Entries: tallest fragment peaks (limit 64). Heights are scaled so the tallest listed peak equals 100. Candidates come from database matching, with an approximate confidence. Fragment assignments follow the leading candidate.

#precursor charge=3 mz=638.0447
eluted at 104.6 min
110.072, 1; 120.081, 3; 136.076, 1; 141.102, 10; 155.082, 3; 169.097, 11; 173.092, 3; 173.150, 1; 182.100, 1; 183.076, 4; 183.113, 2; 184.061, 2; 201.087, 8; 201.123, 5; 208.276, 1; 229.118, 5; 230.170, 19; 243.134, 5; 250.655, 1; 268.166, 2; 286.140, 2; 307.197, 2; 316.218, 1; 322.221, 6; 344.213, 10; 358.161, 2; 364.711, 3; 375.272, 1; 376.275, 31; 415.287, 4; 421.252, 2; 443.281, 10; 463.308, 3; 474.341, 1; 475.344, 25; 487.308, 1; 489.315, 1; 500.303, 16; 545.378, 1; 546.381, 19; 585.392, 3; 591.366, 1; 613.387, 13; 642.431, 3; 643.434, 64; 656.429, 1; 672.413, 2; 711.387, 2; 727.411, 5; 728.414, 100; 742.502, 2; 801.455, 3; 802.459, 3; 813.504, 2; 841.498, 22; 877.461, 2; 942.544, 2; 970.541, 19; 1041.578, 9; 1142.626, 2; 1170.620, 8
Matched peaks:
376.275: y1
475.344: y2
546.381: y3
643.434: y4
322.221: y4++
742.502: y5
344.213: b1
443.281: b2
500.303: b3
613.387: b4
728.414: b5
841.498: b6
970.541: b7
1041.578: b8
1170.620: b9
711.387: b5-NH3
316.218: a1
415.287: a2
585.392: a4
813.504: a6
942.544: a7
1142.626: a9
141.102: int. PA-CO
169.097: int. PA
173.092: int. EA-CO
183.076: int. EA-H2O
201.087: int. EA
201.123: int. LD-CO
229.118: int. LD
243.134: int. IE
268.166: int. VPA
286.140: int. GLD
358.161: int. DIE
230.170: intact tag
Call: [TMT6plex]-NVGLDIEAEVPAVK[TMT6plex]
Est. probability: 99%
Modified residues: a TMT 6/10/11-plex tag on the N-terminus and a TMT 6/10/11-plex tag on K14
Molecular formula: C80[13C]8H148N18[15N]2O26
Precursor mass error: +2.1 ppm
Cleavages seen: 13 of 13
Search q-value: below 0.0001
From protein: T-complex protein 1 subunit theta (CCT8, P50990)
Protein's organism: Homo sapiens
Precursor neutral mass: 1911.112 Da

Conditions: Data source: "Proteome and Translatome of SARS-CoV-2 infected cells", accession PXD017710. Taxon: Homo sapiens. Sample conditions: run type: fraction series; material: cells; fraction: 4. Protein digestion was performed with trypsin. Recorded with HCD fragmentation (instrument: Q Exactive HF).